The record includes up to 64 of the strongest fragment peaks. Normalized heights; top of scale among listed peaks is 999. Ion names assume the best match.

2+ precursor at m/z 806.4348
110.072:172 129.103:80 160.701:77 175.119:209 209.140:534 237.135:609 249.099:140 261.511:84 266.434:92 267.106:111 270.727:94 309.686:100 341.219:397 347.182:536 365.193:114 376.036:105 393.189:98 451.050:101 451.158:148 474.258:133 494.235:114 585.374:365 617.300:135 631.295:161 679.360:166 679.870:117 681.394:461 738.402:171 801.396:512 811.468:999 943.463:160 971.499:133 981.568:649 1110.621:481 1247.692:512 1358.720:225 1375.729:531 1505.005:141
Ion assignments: 175.12: y1 | 585.37: y5 | 811.47: y7 | 981.57: y9 | 1110.62: y10 | 1247.69: y11 | 1375.73: y12 | 237.14: b2 | 365.19: b3 | 631.30: b5 | 801.40: b7 | 1358.72: y12-17 | 679.36: y12-18^2 | 679.87: y12-17^2 | 347.18: b3-18 | 209.14: a2 | 249.10: internal HE-18 | 267.11: internal HE | 494.24: internal VQHE | 110.07: immonium H
Proposed peptide: HVQHEGLPEPVTLR, 99%
Modifications: none
Formula: C71H114N22O21
Theoretical neutral mass: 1610.8529 Da
Bond coverage: 7 of 13
Source protein: HLA class I histocompatibility antigen, alpha chain E (HLA-E, P13747)
Neutral mass: 1610.855 Da
Order taken from the database: H1-V2, G6-L7, P8-E9, P10-L13

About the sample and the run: This sample is of Homo sapiens origin. These are HCD spectra.